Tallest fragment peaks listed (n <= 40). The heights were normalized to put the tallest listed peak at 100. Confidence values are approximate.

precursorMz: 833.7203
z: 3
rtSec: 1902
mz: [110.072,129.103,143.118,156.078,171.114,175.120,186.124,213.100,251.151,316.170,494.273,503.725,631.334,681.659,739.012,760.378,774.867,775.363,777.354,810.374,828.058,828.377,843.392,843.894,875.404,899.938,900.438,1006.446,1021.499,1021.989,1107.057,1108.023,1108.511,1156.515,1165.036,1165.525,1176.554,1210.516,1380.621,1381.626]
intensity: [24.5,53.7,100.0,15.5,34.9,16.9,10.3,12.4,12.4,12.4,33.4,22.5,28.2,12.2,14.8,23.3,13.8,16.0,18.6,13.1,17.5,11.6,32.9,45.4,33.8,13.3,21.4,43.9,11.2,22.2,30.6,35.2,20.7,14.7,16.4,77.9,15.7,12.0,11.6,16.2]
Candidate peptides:
  AVDGDGWLHSGDLGIMDEHGYVR (prob. 99%)
Mods: none
Monoisotopic mass: 2498.1285 Da
Explained intensity: 60%
Bonds covered: 13 of 22
Organism: Nitratidesulfovibrio vulgaris
Order taken from the database: A1-V2, D3-W7, S10-D12, G20-V22
Interpreted peaks:
- y1, 175.120
- y4, 494.273
- y5, 631.334
- y5(2+), 316.170
- y6, 760.378
- y7, 875.404
- y8, 1006.446
- y8(2+), 503.725
- y10, 1176.554
- y14(2+), 774.867
- y15(2+), 843.392
- y16(2+), 899.938
- b2, 171.114
- b12, 1210.516
- b14, 1380.621
- y21-NH3(2+), 1156.515
- a2, 143.118
- internal-LH, 251.151
- imm H, 110.072
- y14(2+) iso1, 775.363
- y15(2+) iso1, 843.894
- y16(2+) iso1, 900.438
- b14 iso1, 1381.626

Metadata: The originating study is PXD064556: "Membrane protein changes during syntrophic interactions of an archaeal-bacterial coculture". Species listed for the study: Nitratidesulfovibrio vulgaris str. Hildenborough and Methanococcus maripaludis S2. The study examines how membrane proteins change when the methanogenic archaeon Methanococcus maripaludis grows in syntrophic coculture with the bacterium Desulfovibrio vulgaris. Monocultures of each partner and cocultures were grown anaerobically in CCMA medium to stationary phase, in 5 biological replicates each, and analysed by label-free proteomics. Sample details: material: whole cells; medium: CCMA medium, anaerobic, 37 °C; time: stationary phase. Digestion protease: trypsin. Setup: Orbitrap Exploris 480, HCD.